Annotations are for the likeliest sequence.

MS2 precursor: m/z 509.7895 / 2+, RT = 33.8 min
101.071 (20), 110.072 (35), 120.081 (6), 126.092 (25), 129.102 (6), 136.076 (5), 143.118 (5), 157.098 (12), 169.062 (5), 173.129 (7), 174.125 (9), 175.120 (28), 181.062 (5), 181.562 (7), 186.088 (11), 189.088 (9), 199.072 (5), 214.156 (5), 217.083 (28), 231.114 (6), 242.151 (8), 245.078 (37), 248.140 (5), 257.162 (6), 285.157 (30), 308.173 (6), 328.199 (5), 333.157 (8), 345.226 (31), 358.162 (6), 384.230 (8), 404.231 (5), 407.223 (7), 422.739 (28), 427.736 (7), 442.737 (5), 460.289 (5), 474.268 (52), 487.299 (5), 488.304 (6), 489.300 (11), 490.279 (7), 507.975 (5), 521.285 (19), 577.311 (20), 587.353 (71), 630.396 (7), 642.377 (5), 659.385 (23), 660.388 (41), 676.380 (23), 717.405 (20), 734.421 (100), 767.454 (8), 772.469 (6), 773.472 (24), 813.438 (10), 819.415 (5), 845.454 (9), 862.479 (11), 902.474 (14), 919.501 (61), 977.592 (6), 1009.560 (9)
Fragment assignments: 175.120 [y1 +R] | 345.226 [y2 +K[+42.0106]] | 474.268 [y3 +E] | 587.353 [y4 +I] | 734.421 [y5 +F] | 862.479 [y6 +Q] | 919.501 [y7 +G] | 157.098 [b2 +VG] | 285.157 [b3 +Q] | 328.199 [y2-NH3] | 845.454 [y6-NH3] | 902.474 [y7-NH3] | 129.102 [a2] | 257.162 [a3] | 186.088 [internal GQ] | 333.157 [internal GQF] | 101.071 [immonium Q] | 120.081 [immonium F] | 126.092 [immonium K(ac)-NH3] | 143.118 [immonium K(ac)]
Top candidate: VGQFIEK[+42.0106]R (confident, 99%)
PTMs: acetylation on K7; Error: +3.6 ppm; Matched intensity: 50%; Protein match: mRNA-capping enzyme subunit beta (CET1, O13297); Protein positions: 403-410; Species: Saccharomyces cerevisiae; Neutral mass: 1017.564 Da
Probable second peptide in the scan: DELATLQAR (2+, m/z 508.77): 245.078 [b2] | 358.162 [b3] | 487.299 [y4] | 659.385 [y6] | 772.469 [y7]

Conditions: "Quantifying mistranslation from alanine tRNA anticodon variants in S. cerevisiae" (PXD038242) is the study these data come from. The material is from Saccharomyces cerevisiae. Sample conditions: material: cells; medium: medium lacking leucine and uracil. The digest was prepared with trypsin. Mass spectrometer Orbitrap Eclipse, fragmentation HCD.